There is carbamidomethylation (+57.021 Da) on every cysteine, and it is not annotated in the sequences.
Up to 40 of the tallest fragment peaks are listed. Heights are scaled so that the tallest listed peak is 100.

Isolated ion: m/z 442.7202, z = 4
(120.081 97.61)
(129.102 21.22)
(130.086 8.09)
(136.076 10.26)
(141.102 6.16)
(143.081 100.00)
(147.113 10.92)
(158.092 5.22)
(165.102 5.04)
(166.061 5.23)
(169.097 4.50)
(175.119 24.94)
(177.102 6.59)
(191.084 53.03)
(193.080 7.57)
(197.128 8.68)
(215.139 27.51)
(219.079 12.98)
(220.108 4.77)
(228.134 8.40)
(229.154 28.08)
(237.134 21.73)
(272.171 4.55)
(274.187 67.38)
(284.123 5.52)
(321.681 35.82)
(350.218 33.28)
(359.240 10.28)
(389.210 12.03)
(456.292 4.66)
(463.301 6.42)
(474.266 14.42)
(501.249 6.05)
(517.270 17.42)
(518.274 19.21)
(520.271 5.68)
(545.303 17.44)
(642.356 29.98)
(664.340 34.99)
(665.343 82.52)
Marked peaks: [(120.081, "imm. F"), (129.102, "y1-H2O+"), (130.086, "y1-NH3+"), (147.113, "y1+"), (237.134, "b2+"), (350.218, "b3+"), (463.301, "b4+"), (520.271, "y5+")]
Peptide: VHLLFDQEHESASQK (confidence 90%)
PTMs: none | Elemental formula: C77H118N22O26 | Calculated mass: 1766.8588 Da | Error: -4.0 ppm | Backbone bonds with an ion: 5 of 14 | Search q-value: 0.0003 | Taxon: Mus musculus | Precursor neutral mass: 1766.852 Da | Residues the ladder does not order: V1-H2, F5-E10, S11-Q14

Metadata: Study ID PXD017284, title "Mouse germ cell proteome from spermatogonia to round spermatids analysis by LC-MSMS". Derived from Mus musculus. The peptides come from proteins digested with trypsin. These are HCD spectra acquired on Q Exactive HF.